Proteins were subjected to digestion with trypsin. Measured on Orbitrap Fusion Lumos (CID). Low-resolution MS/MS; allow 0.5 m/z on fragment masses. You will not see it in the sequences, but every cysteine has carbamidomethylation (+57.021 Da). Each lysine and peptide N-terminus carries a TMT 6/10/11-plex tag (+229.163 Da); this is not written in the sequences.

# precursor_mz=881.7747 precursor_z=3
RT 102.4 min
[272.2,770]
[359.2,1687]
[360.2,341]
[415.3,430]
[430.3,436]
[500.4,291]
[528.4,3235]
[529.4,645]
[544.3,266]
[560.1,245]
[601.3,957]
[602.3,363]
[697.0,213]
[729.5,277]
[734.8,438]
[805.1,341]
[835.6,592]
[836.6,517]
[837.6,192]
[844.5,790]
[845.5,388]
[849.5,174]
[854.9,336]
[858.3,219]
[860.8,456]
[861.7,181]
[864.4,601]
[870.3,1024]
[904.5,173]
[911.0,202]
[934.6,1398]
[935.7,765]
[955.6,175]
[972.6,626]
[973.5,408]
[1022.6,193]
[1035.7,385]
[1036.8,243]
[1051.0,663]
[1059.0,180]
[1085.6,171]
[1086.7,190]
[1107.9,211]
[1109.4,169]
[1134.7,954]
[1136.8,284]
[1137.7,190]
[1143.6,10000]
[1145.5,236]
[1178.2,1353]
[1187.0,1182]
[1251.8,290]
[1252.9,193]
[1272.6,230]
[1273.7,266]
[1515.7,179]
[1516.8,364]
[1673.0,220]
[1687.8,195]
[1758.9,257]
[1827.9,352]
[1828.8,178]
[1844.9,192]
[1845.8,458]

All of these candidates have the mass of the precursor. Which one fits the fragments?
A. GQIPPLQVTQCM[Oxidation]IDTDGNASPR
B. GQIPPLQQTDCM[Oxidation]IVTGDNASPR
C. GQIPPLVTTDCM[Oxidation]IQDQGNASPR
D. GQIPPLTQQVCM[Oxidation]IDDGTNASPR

Which one? C, GQIPPLVTTDCM[Oxidation]IQDQGNASPR. Count of matched b and y ions: 10 for A, 9 for B, 21 for C and 9 for D.

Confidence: 99%
Ions assigned:
* 272.2 = y2
* 359.2 = y3
* 360.2 = y3 iso1
* 415.3 = b2
* 430.3 = y4
* 500.4 = a3
* 528.4 = b3
* 529.4 = b3 iso1
* 544.3 = y5
* 601.3 = y6
* 602.3 = y6 iso1
* 697.0 = y12^2+
* 729.5 = y7
* 805.1 = y14^2+
* 835.6 = b6
* 844.5 = y8
* 845.5 = y8 iso1
* 934.6 = b7
* 935.7 = b7 iso1
* 972.6 = y9
* 973.5 = y9 iso1
* 1035.7 = b8
* 1036.8 = b8 iso1
* 1085.6 = y10
* 1136.8 = b9
* 1137.7 = b9 iso1
* 1187.0 = b20^2+
* 1251.8 = b10
* 1252.9 = b10 iso1